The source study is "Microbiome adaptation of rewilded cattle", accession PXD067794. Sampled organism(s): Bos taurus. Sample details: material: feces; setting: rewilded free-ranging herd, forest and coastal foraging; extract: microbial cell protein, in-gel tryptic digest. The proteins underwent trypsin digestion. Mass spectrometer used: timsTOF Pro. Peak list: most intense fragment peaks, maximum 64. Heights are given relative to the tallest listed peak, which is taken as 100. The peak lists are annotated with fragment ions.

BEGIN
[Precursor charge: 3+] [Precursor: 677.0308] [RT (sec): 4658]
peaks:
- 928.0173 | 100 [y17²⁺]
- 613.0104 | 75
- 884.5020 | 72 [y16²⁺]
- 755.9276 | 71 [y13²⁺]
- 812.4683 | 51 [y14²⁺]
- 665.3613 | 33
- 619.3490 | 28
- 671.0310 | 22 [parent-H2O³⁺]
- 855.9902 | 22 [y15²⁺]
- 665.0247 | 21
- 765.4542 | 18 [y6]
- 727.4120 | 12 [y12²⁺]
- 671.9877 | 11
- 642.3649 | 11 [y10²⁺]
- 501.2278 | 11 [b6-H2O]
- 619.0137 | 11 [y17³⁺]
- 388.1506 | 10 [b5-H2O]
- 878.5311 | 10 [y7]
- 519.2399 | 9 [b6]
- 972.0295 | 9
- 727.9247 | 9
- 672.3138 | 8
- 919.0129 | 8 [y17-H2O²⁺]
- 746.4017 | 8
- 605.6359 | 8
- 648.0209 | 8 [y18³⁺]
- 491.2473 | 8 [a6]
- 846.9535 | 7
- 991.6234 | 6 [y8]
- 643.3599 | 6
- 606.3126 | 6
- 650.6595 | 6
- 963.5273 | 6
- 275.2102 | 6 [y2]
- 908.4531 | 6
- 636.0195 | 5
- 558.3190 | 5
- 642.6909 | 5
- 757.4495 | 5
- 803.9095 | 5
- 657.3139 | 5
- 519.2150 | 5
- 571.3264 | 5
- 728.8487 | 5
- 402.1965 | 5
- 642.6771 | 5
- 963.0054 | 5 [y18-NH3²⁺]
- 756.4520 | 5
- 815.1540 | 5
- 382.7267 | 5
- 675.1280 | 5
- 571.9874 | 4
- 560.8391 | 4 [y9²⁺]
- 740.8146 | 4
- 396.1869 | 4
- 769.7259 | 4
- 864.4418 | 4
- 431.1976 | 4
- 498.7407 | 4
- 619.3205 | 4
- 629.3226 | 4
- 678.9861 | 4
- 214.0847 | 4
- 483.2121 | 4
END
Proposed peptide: SSSGSLGGLYELIYVLDKK (0.99)
Elemental formula: C92H149N21O30
Monoisotopic mass: 2028.0779 Da
Precursor mass error: -3.6 ppm
Share of listed intensity explained: 56%
Termini: one end was not made by the enzyme
Residues whose order the peaks leave open: G8-L9, Y14-D17